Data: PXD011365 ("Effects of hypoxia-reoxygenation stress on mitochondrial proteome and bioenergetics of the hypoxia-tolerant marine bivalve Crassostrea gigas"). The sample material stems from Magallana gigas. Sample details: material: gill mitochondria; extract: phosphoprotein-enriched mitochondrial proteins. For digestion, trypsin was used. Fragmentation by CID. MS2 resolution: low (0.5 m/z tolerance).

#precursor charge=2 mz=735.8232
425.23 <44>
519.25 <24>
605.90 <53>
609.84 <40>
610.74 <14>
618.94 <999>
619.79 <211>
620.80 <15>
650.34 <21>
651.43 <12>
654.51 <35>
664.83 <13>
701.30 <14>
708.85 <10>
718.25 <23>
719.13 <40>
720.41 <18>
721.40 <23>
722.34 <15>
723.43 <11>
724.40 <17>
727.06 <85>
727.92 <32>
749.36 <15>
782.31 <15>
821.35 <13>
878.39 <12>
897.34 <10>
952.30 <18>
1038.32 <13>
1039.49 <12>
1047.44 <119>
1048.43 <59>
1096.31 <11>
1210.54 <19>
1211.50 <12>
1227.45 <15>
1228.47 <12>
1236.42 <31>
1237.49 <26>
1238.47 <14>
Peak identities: 519.25: y5, 650.34: y6 +M, 1236.42: y11, 618.94: y11²⁺, 654.51: y12²⁺ +A, 609.84: y11-H2O²⁺, 727.06: parent-H2O²⁺, 1237.49: y11+i
Top candidate: YAPSC[+71.0371]EVMGSMPK
Reliability: moderate, 70%
Other contenders: none of these, very low, 30%